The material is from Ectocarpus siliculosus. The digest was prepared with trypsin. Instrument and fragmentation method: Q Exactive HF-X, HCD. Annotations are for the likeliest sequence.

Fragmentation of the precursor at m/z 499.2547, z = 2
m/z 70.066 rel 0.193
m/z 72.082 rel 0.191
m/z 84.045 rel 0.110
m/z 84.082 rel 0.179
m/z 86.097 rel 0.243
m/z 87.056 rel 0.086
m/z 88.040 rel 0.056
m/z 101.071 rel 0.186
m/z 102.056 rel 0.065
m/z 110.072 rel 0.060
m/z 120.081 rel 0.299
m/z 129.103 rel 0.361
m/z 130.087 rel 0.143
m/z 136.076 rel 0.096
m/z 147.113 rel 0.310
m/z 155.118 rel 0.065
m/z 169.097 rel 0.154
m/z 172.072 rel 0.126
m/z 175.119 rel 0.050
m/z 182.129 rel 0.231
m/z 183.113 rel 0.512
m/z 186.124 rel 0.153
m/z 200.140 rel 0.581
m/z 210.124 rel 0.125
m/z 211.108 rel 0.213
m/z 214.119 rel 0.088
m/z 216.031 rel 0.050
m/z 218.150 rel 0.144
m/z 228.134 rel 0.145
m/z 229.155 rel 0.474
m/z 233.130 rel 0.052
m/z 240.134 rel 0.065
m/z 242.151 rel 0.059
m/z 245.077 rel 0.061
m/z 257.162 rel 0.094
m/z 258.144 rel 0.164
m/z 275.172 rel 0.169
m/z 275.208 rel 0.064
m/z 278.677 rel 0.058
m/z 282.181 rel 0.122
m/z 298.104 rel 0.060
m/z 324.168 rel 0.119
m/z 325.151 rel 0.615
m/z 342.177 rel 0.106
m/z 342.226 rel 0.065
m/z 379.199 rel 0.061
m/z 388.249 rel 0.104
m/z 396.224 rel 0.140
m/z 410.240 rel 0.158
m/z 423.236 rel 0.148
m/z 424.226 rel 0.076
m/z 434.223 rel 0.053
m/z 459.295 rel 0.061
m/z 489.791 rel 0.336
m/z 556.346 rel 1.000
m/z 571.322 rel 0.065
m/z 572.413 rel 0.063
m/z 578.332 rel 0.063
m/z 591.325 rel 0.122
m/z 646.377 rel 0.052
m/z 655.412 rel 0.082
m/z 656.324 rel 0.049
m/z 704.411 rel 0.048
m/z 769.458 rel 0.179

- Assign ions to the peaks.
  147.113 [y1 +K], 218.150 [y2 +A], 434.223 [y4 +TD], 646.377 [y6 +LV], 129.103 [y1-18], 130.087 [y1-17], 200.140 [y2-18], 258.144 [y5-18^2+], 72.082 [Imm-V], 84.082 [Imm-K-17], 86.097 [Imm-L/I], 88.040 [Imm-D], 120.081 [Imm-F]

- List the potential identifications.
  1) FGM(+15.99)LVTDAK: very strong, 99%
Likely co-fragmented peptide: QVNVPALQK, 2+, precursor 498.80. Ions: 228.134 [b2], 275.172 [y2], 342.177 [b3], 459.295 [y4], 556.346 [y5], 655.412 [y6], 769.458 [y7]